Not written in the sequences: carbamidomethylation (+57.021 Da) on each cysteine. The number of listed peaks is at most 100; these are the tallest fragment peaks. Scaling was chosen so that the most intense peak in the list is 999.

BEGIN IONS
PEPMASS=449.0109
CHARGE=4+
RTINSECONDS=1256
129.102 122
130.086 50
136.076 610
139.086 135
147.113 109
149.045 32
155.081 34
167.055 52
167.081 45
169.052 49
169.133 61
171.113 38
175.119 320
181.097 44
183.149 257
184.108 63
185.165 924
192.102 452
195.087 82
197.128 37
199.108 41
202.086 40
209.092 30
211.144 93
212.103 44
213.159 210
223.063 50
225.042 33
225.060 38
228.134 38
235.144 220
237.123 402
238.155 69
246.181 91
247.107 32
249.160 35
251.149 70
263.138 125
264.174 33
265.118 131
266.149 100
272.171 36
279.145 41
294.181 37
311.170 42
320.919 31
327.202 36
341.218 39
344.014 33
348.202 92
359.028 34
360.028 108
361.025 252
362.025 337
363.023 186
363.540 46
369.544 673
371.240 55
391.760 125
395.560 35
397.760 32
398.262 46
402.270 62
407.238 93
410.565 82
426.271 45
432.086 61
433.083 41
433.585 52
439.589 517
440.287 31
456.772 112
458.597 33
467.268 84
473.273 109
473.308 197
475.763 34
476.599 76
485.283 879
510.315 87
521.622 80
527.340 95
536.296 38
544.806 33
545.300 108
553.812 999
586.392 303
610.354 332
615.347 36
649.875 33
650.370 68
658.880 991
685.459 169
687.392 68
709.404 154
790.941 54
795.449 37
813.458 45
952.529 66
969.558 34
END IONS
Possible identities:
* IVYTPLHGTGNIPVRR, 0.50
* IVYTPLHGTGNLPVRR, 0.50
Neutral mass: 1792.014 Da
Fragment annotation (first sequence):
  175.119 y1+
  527.340 y4+
  264.174 y4++
  456.772 y8++
  969.558 y9+
  485.283 y9++
  553.812 y10++
  369.544 y10+++
  610.354 y11++
  407.238 y11+++
  658.880 y12++
  439.589 y12+++
  709.404 y13++
  473.273 y13+++
  790.941 y14++
  213.159 b2+
  510.315 y4-NH3+
  952.529 y9-NH3+
  544.806 y10-H2O++
  545.300 y10-NH3++
  649.875 y12-H2O++
  650.370 y12-NH3++
  185.165 a2+
  169.133 internal PV-CO
  171.113 internal TP-CO
  181.097 internal TP-H2O
  183.149 internal PL-CO
  195.087 internal HG
  197.128 internal PV
  199.108 internal TP
  211.144 internal PL
  228.134 internal NI
  235.144 internal VY-CO
  237.123 internal YT-CO
  247.107 internal YT-H2O
  251.149 internal LH
  263.138 internal VY
  265.118 internal YT
  348.202 internal PLH
  136.076 immonium Y

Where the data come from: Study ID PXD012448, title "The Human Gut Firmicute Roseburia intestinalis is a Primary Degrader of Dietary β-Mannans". Organism: Roseburia intestinalis L1-82. Conditions of this sample: strain: L1-82; genome: PRJNA30005; medium: YCFA with 0.5% glucose; time: mid-exponential phase. The protease used was trypsin. The peptide ions were fragmented by HCD; the mass spectrometer was Q Exactive.